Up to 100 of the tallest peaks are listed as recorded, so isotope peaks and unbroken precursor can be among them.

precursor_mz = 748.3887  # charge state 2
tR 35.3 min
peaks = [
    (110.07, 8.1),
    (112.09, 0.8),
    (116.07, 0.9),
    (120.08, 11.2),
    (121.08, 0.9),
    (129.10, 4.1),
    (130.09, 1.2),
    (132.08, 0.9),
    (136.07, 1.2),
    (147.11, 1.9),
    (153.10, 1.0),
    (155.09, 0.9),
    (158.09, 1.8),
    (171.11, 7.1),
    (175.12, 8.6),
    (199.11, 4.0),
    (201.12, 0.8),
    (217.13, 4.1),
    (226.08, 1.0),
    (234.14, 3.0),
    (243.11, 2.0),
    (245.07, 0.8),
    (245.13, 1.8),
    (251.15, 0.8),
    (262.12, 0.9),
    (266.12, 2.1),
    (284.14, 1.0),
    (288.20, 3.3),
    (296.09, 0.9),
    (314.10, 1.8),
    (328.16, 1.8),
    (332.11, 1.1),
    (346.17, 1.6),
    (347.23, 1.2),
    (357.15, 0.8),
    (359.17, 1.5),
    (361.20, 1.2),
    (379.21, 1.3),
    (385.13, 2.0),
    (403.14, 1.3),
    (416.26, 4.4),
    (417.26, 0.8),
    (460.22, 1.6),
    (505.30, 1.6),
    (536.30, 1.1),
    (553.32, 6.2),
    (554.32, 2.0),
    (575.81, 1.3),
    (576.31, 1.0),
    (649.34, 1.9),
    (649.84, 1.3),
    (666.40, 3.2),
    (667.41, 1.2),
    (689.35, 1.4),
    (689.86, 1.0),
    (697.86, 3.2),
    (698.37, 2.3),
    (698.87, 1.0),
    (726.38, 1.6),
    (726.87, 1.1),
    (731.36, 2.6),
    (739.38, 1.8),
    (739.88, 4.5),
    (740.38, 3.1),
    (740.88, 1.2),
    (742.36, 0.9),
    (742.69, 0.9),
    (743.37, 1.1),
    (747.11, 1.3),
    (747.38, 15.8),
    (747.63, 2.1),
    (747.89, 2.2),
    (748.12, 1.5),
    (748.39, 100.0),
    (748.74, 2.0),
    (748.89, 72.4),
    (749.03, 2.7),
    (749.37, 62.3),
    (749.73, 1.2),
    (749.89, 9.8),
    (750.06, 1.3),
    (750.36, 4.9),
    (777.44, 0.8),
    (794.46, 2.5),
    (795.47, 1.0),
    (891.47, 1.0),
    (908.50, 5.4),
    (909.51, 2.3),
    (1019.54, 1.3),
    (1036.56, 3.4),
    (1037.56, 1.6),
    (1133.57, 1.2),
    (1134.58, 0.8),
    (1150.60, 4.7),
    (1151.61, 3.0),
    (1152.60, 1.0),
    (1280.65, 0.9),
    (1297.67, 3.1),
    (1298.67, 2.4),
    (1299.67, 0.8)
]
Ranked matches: {"TPFNQNQLHQLR": 0.99}
PTMs: none; Calculated mass: 1494.7692 Da; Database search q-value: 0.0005; Organism: Homo sapiens; Termini: one end was not made by the enzyme
Peak labels:
mz,ion
175.12,y1
288.20,y2
416.26,y3
553.32,y4
666.40,y5
794.46,y6
908.50,y7
1036.56,y8
1150.60,y9
575.81,y9^2
1297.67,y10
649.34,y10^2
697.86,y11^2
199.11,b2
346.17,b3
460.22,b4
158.09,y1-17
536.30,y4-17
777.44,y6-17
891.47,y7-17
1019.54,y8-17
1133.57,y9-17
1280.65,y10-17
689.35,y11-17^2
328.16,b3-18
171.11,a2
739.38,p-18^2
739.88,p-17^2
748.39,p^2
217.13,int PF-28
243.11,int NQ
245.13,int PF
251.15,int LH
262.12,int FN
266.12,int HQ
359.17,int PFN
379.21,int QLH
110.07,imm H
112.09,imm R-17
120.08,imm F
121.08,imm F M+1
417.26,y3 M+1
554.32,y4 M+1
576.31,y9^2 M+1
667.41,y5 M+1
689.86,y11-17^2 M+1
698.37,y11^2 M+1
698.87,y11^2 M+2
740.38,p-17^2 M+1
740.88,p-17^2 M+2
748.89,p^2 M+1
909.51,y7 M+1
1037.56,y8 M+1
1134.58,y9-17 M+1
1151.61,y9 M+1
1298.67,y10 M+1
1299.67,y10 M+2

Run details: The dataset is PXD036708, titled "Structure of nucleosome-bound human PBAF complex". Taxonomy: Homo sapiens. Sample conditions: strain: Expi293F; material: purified recombinant PBAF complex bound to acetylated nucleosome; treatment: DSS cross-linking with ADP-BeF3. Enzyme used for proteolysis: trypsin. Peptides were fragmented with HCD and the spectra were recorded on Q Exactive.